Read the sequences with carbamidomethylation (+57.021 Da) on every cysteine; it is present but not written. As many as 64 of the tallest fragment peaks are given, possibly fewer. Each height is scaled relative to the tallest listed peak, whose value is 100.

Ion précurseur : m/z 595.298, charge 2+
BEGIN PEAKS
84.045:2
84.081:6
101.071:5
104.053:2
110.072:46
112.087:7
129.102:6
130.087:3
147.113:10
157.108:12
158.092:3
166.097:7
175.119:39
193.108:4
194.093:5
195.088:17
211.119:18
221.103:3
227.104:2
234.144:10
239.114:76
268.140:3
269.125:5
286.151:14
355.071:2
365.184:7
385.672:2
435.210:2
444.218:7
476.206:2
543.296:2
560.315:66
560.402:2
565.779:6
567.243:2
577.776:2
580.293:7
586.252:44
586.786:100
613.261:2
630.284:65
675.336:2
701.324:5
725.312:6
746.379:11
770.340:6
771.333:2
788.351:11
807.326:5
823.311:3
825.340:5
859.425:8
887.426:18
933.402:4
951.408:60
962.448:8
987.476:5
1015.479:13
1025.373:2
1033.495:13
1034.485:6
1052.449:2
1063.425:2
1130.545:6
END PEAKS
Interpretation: RASEADASVQR
Confidence: confident
Other contenders: n/a
Modifications: none | Monoisotopic mass: 1188.5847 Da | Share of listed intensity explained: 54% | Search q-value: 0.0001 | Observed mass: 1188.581 Da
Explained peaks:
y1: 175.119
y5: 560.315
y6: 675.336
y7: 746.379
y9: 962.448
y10: 1033.495
b4: 444.218
b6: 630.284
b7: 701.324
b8: 788.351
b9: 887.426
b10: 1015.479
y1-H2O: 157.108
y1-NH3: 158.092
y2-NH3: 286.151
y5-NH3: 543.296
y7-NH3(2+): 365.184
b2-NH3: 211.119
b6-NH3: 613.261
b8-H2O: 770.340
b8-NH3: 771.333
b8-H2O(2+): 385.672
b9-H2O(2+): 435.210
a9: 859.425
prec-NH3(2+): 586.786
immonium E-H2O: 84.045
immonium Q: 101.071
immonium R-NH3: 112.087

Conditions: The sample analysed here came from Methylocystis hydrogenophila. Conditions of this sample: strain: SC2; material: cells. For digestion, trypsin was used. Recorded on Q Exactive.